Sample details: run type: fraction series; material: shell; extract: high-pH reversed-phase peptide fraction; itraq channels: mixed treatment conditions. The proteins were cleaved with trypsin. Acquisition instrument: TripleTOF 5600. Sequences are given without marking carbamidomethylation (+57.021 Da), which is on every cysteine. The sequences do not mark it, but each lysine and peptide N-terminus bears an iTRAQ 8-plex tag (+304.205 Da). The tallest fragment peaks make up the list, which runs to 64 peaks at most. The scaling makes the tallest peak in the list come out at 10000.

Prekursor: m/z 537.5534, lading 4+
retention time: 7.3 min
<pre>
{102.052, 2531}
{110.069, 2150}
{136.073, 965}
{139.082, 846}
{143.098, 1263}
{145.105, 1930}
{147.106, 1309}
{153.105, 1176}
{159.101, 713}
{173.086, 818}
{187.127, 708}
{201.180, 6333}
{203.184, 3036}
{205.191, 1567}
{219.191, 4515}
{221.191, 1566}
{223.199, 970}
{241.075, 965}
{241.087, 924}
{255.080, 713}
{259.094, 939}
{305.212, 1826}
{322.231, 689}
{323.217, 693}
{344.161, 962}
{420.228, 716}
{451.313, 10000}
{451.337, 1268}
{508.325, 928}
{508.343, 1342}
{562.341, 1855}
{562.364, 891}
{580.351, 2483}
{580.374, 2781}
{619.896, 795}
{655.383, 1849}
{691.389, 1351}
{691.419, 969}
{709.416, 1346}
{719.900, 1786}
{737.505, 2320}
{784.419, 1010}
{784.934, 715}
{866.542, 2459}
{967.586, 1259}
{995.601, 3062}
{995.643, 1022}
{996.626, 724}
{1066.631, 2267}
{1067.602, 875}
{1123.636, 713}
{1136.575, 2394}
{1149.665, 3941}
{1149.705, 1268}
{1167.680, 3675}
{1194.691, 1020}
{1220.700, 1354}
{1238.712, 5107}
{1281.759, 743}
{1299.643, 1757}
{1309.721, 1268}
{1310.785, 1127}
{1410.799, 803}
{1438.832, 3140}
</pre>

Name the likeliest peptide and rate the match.
KEEATAAEEEK (confidence 0.99)

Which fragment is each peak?
451.31 y1 | 1238.71 b6 | 1149.67 b5-18 | 1167.68 b5 | 995.60 b3 | 580.35 y2 | 866.54 b2 | 737.51 b1 | 1066.63 b4 | 562.34 y2-18 | 655.38 b7^2 | 305.21 whole tag | 719.90 b8^2 | 1220.70 b6-18 | 691.39 y3-18 | 709.42 y3 | 967.59 a3 | 784.42 b9^2